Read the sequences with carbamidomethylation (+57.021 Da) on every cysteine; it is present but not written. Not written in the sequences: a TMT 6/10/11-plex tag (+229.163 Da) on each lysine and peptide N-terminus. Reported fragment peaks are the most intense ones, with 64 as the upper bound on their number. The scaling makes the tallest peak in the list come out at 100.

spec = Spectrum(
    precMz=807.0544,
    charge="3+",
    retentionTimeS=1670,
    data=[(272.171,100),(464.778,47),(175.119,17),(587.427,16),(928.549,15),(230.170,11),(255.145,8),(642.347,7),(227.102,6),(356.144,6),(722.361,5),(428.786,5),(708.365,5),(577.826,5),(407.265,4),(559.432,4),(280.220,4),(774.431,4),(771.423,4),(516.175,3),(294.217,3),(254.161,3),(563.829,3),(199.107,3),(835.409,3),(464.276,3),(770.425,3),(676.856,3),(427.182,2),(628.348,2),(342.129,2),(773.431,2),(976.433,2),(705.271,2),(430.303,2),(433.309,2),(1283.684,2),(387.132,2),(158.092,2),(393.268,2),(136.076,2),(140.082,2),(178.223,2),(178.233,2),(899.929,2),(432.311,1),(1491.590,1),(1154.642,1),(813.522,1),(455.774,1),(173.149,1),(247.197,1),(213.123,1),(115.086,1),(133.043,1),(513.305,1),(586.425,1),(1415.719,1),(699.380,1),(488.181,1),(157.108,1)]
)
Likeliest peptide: KPEDPEECPEEAYDPR
Posterior probability: 99%
Formula: C98[13C]8H161N23[15N]2O37S | Backbone bonds with an ion: 11 of 15 | Neutral mass: 2418.141 Da | Stretches of unproven order: P2-E3, P9-E10, A12-D14
Marked peaks: 272.171 y2+ | 464.778 b4++ | 175.119 y1+ | 587.427 b1+ | 928.549 b4+ | 230.170 cleaved tag | 255.145 y2-NH3+ | 642.347 b7++ | 227.102 int. PE | 356.144 int. PEE | 722.361 b8++ | 577.826 b6++ | 407.265 b3++ | 559.432 a1+ | 516.175 int. PEEC | 294.217 b1++ | 254.161 y2-H2O+ | 199.107 int. PE-CO | 835.409 b10++ | 427.182 int. PEEA | 342.129 int. PED | 976.433 y8+ | 705.271 int. PEEAYD | 1283.684 b7+ | 387.132 int. ECP | 158.092 y1-NH3+ | 136.076 immonium Y | 899.929 b11++ | 1491.590 y12+ | 1154.642 b6+ | 813.522 b3+ | 455.774 b4-H2O++ | 133.043 immonium C(cam) | 513.305 b5++ | 157.108 y1-H2O+

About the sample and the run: In terms of species, the sample is from Rattus norvegicus. Protein digestion was performed with trypsin. Instrument used: Q Exactive. Fragmentation used: HCD.